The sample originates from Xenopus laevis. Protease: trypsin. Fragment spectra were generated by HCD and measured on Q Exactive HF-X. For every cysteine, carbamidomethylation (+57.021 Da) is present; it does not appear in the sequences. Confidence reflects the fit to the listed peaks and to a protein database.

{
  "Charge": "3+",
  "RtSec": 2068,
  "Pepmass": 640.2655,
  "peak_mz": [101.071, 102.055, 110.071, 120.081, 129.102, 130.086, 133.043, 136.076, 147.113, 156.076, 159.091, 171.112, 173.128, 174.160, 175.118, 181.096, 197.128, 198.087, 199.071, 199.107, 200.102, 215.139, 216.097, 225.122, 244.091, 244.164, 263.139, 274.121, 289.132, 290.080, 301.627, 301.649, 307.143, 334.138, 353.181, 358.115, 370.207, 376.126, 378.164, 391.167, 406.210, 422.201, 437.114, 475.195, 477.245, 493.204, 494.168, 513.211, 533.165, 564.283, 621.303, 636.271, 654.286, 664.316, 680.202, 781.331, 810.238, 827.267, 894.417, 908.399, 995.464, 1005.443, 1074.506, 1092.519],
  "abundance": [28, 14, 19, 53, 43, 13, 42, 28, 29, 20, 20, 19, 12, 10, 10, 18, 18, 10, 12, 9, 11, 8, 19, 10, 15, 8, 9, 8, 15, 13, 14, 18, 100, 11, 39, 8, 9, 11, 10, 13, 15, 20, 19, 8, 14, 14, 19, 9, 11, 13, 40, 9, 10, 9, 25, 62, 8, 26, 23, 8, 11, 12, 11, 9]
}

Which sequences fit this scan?
NECEM(ox)FPTICGSAVCK (near certain)

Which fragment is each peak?
102.055 → immonium E
120.081 → immonium F
129.102 → y1-H2O
130.086 → y1-NH3
133.043 → immonium C(cam)
147.113 → y1
171.112 → int(AV)
181.096 → int(PT-H2O)
197.128 → int(TI-H2O)
199.107 → int(PT)
215.139 → int(TI)
216.097 → a2
244.091 → b2
274.121 → int(IC)
289.132 → y2-H2O
290.080 → int(EC)
307.143 → y2
376.126 → a3
391.167 → y7++
406.210 → y3
437.114 → int(CEM(ox))
477.245 → y4
533.165 → b4
564.283 → y5
621.303 → y6
680.202 → b5
781.331 → y7
810.238 → b6-NH3
827.267 → b6
894.417 → y8
995.464 → y9
1074.506 → y10-H2O
1092.519 → y10